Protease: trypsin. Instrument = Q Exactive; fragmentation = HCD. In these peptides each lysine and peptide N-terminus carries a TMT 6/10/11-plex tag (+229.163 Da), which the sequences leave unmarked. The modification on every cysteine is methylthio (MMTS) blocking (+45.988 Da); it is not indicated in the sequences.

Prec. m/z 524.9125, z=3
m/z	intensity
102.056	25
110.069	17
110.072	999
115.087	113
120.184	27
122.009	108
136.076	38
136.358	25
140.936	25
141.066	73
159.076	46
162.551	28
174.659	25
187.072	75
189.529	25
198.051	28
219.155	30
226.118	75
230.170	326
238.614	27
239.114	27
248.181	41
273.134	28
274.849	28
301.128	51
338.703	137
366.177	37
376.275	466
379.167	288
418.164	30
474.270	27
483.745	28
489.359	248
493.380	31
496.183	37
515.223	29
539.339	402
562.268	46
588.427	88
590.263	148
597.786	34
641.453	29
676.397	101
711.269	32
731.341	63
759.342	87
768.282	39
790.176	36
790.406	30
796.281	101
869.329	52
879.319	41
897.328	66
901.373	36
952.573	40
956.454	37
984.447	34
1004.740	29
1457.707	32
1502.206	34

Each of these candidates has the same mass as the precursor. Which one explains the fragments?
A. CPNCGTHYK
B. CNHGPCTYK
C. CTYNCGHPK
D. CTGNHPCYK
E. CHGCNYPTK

The peptide is CPNCGTHYK (A).

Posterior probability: 99%
Assigned peaks:
imm. H 110.072
imm. Y 136.076
int. GT-H2O 141.066
int. GT 159.076
whole tag 230.170
int. TH 239.114
int. HY-CO 273.134
int. HY 301.128
y3++ 338.703
y1+ 376.275
b1+ 379.167
y2+ 539.339
a3+ 562.268
b3+ 590.263
y8++ 597.786
y3+ 676.397
a5+ 768.282
b5+ 796.281
a6+ 869.329
b6-H2O+ 879.319
b6+ 897.328